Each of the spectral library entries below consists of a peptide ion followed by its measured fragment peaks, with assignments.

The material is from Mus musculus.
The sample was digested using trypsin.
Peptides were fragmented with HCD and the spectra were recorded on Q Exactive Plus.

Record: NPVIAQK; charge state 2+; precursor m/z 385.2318
66.48 : 6 / 70.07 : 100 imm. P
72.08 : 46 imm. V / 84.04 : 33 imm. Q-NH3
84.08 : 24 imm. K-NH3 / 86.10 : 33 imm. L/I
87.06 : 13 a1 / 101.07 : 11 imm. Q
102.06 : 17 / 110.07 : 6
120.08 : 8 / 129.07 : 22
129.10 : 33 y1-H2O / 130.09 : 15 y1-NH3
147.11 : 26 y1 / 158.09 : 5
169.13 : 20 int(PV-CO) / 175.12 : 35
183.11 : 4 / 184.11 : 8 a2
187.11 : 5 / 195.08 : 13 b2-NH3
197.13 : 13 int(PV) / 200.10 : 8 int(AQ)
212.10 : 14 b2 / 217.63 : 6
240.10 : 13 / 240.13 : 6
246.16 : 5 / 252.13 : 10
255.14 : 11 / 257.16 : 7 y2-H2O
258.14 : 11 y2-NH3 / 268.14 : 5
272.17 : 33 / 275.17 : 10 y2
277.12 : 20 / 284.68 : 9
292.20 : 5 / 294.14 : 11 b3-NH3
297.12 : 16 / 311.17 : 13 b3
312.18 : 4 / 317.19 : 21
320.20 : 45 / 323.14 : 4
328.21 : 30 y6^2 / 329.18 : 6 y3-NH3
333.20 : 18 / 338.69 : 5
346.21 : 61 y3 / 347.20 : 11
359.69 : 5 / 365.19 : 14
368.20 : 42 / 416.26 : 10
456.29 : 5 / 459.29 : 40 y4
461.24 : 5 / 513.31 : 41
545.31 : 5 / 558.36 : 15 y5
568.35 : 7 / 624.35 : 5
Probability: 0.99